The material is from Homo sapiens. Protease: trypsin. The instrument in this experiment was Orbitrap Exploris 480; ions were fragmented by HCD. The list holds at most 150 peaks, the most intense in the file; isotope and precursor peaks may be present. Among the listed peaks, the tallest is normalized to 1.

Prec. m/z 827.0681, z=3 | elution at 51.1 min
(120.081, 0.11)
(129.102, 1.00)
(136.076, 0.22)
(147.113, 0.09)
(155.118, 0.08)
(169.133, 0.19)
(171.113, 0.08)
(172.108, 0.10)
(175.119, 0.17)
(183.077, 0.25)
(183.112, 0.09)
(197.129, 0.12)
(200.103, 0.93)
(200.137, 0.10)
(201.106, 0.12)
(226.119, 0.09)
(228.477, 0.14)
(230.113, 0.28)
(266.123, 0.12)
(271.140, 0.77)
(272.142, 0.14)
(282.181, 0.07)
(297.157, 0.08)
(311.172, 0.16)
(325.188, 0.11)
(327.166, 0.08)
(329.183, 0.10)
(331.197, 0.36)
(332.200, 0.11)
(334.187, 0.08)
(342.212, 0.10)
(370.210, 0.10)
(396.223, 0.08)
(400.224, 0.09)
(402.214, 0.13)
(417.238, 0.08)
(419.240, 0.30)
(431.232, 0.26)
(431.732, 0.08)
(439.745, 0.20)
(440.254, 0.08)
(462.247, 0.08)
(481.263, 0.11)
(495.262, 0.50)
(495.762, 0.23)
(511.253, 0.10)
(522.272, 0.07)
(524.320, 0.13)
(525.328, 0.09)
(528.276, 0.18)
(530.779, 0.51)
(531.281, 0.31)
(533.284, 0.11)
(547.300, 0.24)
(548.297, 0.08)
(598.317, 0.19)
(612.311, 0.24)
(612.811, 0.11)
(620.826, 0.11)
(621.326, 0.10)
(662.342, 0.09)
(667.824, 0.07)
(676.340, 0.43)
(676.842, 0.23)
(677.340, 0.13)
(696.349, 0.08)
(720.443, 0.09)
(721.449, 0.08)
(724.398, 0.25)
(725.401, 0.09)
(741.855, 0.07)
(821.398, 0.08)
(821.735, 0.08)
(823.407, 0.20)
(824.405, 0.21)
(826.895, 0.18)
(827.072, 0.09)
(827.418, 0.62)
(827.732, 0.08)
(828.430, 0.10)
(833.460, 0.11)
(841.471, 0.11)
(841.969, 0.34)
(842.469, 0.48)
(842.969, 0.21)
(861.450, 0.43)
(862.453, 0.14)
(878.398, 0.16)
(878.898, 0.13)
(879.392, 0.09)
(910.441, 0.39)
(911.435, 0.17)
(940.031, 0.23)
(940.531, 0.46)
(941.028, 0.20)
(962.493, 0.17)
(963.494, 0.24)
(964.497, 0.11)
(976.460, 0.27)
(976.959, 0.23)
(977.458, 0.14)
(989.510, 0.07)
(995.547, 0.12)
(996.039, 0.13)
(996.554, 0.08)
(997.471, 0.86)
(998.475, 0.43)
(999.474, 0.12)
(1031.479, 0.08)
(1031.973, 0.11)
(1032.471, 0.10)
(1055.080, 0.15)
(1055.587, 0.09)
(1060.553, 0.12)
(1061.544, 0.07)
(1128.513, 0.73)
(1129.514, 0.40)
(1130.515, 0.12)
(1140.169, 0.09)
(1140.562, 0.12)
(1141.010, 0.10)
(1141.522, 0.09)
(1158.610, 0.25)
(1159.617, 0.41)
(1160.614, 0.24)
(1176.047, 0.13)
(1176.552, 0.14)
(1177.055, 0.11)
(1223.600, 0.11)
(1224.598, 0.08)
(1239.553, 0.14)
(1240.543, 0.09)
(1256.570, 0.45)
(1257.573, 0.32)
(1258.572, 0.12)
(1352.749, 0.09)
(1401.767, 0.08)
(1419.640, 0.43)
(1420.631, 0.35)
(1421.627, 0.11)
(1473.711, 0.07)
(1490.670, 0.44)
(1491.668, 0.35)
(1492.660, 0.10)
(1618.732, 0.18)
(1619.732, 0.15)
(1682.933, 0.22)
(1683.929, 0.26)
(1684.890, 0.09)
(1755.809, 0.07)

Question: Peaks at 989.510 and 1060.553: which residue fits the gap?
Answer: The gap amounts to 71.043; the matching residue is alanine (A) at residue mass 71.037.

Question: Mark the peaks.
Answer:
  120.081 imm F
  136.076 imm Y
  169.133 int PV-CO
  175.119 y1
  183.112 b2-NH3
  197.129 int PV
  200.137 b2
  226.119 int QP
  266.123 int HQ
  297.157 int AQP
  311.172 b3-H2O
  325.188 int QPV
  329.183 b3
  334.187 int PVH
  396.223 int AQPV
  402.214 y3-NH3
  419.240 y3
  431.232 b8^2+
  431.732 b8^2+ isotope
  462.247 int QPVH
  495.262 b9^2+
  495.762 b9^2+ isotope
  511.253 b5-NH3
  522.272 b10-NH3^2+
  528.276 b5
  530.779 b10^2+
  531.281 b10^2+ isotope
  533.284 int PVHQA
  547.300 y4
  612.311 b11^2+
  612.811 b11^2+ isotope
  667.824 b12-NH3^2+
  676.340 y5
  677.340 y5 isotope
  696.349 int PVHQAY
  724.398 b7
  725.401 b7 isotope
  741.855 b13^2+
  823.407 y6
  824.405 y6 isotope
  833.460 a8
  861.450 b8
  862.453 b8 isotope
  878.398 y14^2+
  878.898 y14^2+ isotope
  879.392 y14^2+ 2nd isotope
  910.441 y7
  976.460 y16^2+
  976.959 y16^2+ isotope
  977.458 y16^2+ 2nd isotope
  989.510 b9
  997.471 y8
  998.475 y8 isotope
  999.474 y8 2nd isotope
  1031.479 y17-H2O^2+
  1031.973 y17-NH3^2+
  1032.471 y17-NH3^2+ isotope
  1060.553 b10
  1128.513 y9
  1129.514 y9 isotope
  1130.515 y9 2nd isotope
  1176.047 y20^2+
  1176.552 y20^2+ isotope
  1177.055 y20^2+ 2nd isotope
  1239.553 y10-NH3
  1256.570 y10
  1257.573 y10 isotope
  1258.572 y10 2nd isotope
  1419.640 y11
  1420.631 y11 isotope
  1421.627 y11 2nd isotope
  1490.670 y12
  1491.668 y12 isotope
  1492.660 y12 2nd isotope
  1618.732 y13
  1619.732 y13 isotope

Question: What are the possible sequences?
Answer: {"KAEAQPVHQAYQMSSFEQPFR": "high"}
Probable co-eluting peptide: AQAVTQPVPLANKPVPAQSTFPSK, 3+, precursor 826.13. Ions: y1 147.113, b2 200.103, b3 271.140, y3 331.197, b4 370.210, y9 962.493, y11 1158.610